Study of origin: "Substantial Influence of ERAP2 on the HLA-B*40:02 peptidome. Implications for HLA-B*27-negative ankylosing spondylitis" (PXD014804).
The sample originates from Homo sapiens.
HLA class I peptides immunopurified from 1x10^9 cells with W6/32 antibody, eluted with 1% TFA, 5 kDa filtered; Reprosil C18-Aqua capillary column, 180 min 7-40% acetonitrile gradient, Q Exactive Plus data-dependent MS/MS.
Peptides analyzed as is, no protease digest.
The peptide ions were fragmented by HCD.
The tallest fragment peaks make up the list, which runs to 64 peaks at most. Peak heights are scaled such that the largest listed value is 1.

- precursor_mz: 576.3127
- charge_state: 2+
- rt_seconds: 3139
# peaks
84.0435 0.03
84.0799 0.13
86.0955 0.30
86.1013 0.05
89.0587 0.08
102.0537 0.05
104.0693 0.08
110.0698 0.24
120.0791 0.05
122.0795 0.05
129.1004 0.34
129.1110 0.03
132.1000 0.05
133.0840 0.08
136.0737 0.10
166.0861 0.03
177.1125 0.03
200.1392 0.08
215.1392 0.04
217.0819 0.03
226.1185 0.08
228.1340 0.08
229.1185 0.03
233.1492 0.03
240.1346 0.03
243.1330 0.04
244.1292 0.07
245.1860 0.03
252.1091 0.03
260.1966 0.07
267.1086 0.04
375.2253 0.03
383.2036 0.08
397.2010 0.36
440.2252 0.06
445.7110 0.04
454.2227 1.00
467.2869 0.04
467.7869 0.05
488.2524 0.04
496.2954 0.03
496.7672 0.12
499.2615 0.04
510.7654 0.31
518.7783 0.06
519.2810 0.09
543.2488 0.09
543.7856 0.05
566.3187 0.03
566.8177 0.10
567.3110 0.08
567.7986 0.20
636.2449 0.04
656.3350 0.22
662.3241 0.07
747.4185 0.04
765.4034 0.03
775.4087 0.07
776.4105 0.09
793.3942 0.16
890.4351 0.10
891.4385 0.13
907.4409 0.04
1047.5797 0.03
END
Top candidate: REQELHNLL
Estimated confidence: 0.99
PTMs: none
Elemental formula: C49H82N16O16
Calculated mass: 1150.6095 Da
Precursor error: +1.2 ppm
Matched intensity: 56%
Backbone bonds with an ion: 5 of 8
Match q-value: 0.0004
Precursor neutral mass: 1150.611 Da
Peak assignments:
84.0435: imm. E-H2O
86.0955: imm. L/I
102.0537: imm. E
110.0698: imm. H
129.1110: a1
132.1000: y1
200.1392: NL-CO internal
215.1392: EL-CO internal
228.1340: NL internal
240.1346: y4-NH3(2+)
243.1330: EL internal
245.1860: y2
252.1091: HN internal
397.2010: b6(2+)
445.7110: b7-NH3(2+)
454.2227: b7(2+)
510.7654: b8(2+)
543.2488: b4
567.3110: prec-H2O(2+)
567.7986: prec-NH3(2+)
656.3350: b5
765.4034: a6
793.3942: b6
907.4409: b7